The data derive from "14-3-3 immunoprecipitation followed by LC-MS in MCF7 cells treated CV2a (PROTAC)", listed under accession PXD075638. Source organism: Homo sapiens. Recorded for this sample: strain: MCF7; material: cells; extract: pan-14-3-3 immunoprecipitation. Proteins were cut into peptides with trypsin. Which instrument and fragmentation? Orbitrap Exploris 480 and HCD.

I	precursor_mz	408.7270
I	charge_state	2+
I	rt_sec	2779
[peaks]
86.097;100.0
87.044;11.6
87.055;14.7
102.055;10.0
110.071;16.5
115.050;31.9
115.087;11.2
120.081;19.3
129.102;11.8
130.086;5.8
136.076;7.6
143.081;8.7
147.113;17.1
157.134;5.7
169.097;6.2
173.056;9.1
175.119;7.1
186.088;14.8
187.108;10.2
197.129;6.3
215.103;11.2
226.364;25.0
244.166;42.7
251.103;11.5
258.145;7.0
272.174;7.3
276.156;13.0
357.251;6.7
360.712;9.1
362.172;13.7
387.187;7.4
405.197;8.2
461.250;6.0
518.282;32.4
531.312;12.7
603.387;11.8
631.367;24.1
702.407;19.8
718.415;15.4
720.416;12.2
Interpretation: [+43.0058]-AAILEEK (prob. 0.90)
Modifications: carbamylation on the N-terminus
Elemental formula: C35H61N9O13
Matched intensity: 51%
Bonds covered: 6 of 6
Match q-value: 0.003
Order taken from the database: none
Peak annotations: 86.097 [imm. L/I] | 87.055 [a1] | 102.055 [imm. E] | 115.050 [b1] | 129.102 [y1-H2O] | 130.086 [y1-NH3] | 147.113 [y1] | 186.088 [b2] | 258.145 [y2-H2O] | 276.156 [y2] | 387.187 [y3-H2O] | 405.197 [y3] | 518.282 [y4] | 631.367 [y5] | 702.407 [y6]